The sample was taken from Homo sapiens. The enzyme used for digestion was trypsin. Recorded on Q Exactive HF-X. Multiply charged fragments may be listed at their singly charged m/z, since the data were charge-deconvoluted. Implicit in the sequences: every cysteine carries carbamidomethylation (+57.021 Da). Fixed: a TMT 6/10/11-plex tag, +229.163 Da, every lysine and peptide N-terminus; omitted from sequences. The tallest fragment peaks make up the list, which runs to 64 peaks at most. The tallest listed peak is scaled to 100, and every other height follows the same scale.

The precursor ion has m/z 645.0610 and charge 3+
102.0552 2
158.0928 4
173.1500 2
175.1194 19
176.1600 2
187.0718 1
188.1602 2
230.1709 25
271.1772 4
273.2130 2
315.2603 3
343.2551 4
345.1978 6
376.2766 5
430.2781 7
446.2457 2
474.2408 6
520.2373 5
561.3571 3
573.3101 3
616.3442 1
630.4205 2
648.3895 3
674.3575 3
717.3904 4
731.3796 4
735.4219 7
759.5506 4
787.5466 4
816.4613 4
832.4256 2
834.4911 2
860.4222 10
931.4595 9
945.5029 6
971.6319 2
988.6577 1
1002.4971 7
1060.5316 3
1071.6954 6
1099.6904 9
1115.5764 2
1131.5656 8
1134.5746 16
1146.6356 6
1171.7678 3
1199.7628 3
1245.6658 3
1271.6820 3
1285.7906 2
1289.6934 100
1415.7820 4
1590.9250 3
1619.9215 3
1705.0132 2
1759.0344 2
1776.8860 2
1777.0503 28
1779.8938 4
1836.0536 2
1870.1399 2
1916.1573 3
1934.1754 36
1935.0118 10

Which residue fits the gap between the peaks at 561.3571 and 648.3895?
The two peaks differ by 87.0324; this matches serine (S), residue mass 87.0320.

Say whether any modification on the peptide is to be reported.
None.

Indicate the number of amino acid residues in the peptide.
It has 12 residues.

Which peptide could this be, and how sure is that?
LSKPSQVSSGQK
Confidence: very strong, 99%

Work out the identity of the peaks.
230.17 intact tag
315.26 a1
343.26 b1
376.28 y1
561.36 y3
648.39 y4
735.42 y5
759.55 a3
787.55 b3
834.49 y6
971.63 b5
1071.70 a6
1099.69 b6
1146.64 y9
1285.79 b8
1590.93 y11

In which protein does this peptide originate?
Ribosome biogenesis protein BMS1 homolog (BMS1, Q14692), residues 617 to 628.

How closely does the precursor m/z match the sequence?
The computed m/z is 645.0610; the error is therefore 0.0 ppm.

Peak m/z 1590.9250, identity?
Peak at m/z 1590.9250, assigned y11: the last 11 residues (SKPSQVSSGQK), charge 1+.

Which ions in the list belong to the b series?
b1, b3, b5, b6 and b8.